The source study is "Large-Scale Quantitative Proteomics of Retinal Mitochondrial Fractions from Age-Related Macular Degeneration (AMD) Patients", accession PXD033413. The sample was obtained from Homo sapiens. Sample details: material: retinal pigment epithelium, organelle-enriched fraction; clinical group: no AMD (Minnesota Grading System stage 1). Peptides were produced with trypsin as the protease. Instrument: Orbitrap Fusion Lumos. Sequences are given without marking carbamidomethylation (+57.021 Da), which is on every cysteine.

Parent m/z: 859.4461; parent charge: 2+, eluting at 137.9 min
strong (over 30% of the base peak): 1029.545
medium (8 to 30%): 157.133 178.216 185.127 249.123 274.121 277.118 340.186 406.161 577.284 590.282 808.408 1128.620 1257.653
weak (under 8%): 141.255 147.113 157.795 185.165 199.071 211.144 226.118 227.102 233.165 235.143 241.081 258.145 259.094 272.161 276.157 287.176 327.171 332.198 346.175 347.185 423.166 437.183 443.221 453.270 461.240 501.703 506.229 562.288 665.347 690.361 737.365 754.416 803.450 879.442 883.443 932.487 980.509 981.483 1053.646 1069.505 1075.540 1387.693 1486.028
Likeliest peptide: ALFEEVPELLTEAEK
Match confidence: confident
Theoretical neutral mass: 1716.8822 Da
Mass error: -2.6 ppm
Explained intensity: 68%
Bonds covered: 11 of 14
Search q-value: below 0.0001
From protein: Bifunctional purine biosynthesis protein ATIC (ATIC, P31939)
Residues: 510-524
Labelled peaks:
147.113	y1
157.133	a2
185.127	b2
227.102	int(PE)
241.081	int(EE-18)
249.123	int(FE-28)
258.145	y2-18
259.094	int(EE)
276.157	y2
277.118	int(FE)
332.198	b3
340.186	int(PEL)
406.161	int(FEE)
443.221	b4-18
453.270	int(PELL)
461.240	b4
562.288	a5
577.284	y5
590.282	b5
690.361	y6
803.450	y7
932.487	y8
1029.545	y9
1128.620	y10
1257.653	y11